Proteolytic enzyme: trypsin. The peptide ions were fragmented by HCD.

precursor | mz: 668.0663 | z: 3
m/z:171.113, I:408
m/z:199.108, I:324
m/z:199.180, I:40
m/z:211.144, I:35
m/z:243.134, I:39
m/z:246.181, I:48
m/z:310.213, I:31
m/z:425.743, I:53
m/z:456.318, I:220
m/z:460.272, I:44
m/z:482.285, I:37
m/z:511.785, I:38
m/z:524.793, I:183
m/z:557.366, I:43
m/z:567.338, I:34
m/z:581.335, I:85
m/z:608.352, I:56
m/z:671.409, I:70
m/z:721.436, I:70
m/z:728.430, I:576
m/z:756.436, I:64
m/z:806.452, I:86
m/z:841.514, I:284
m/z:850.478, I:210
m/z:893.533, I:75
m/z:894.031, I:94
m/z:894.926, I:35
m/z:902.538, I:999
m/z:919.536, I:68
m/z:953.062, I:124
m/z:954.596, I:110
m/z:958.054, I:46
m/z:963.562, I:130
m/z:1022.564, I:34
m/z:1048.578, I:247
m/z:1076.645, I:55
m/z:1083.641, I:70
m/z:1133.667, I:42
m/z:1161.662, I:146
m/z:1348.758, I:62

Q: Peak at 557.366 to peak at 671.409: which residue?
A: A residue mass of 114.043, that of asparagine (N), matches the observed gap of 114.043.

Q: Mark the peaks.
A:
- 246.18: y2 +VK
- 456.32: y4 +PL
- 557.37: y5 +T
- 671.41: y6 +N
- 728.43: y7 +G
- 841.51: y8 +I
- 954.60: y9 +L
- 1083.64: y10 +E
- 902.54: y17++
- 953.06: y18++ +T
- 199.11: b2 +PT
- 806.45: b8
- 919.54: b9 +L
- 460.27: b9++
- 1048.58: b10 +E
- 524.79: b10++
- 1161.66: b11 +L
- 581.34: b11++
- 893.53: y17-H2O++
- 894.03: y17-NH3++
- 171.11: a2
- 1133.67: a11
- 211.14: internal PL
- 243.13: internal LE
- 310.21: internal PLV
- 608.35: internal PSRPAV

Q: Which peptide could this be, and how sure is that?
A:
- PTPSRPAVLELIGNTPLVK [90%]

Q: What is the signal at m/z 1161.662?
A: The signal at m/z 1161.662 is annotated b11: the first 11 residues (PTPSRPAVLEL), charge 1+.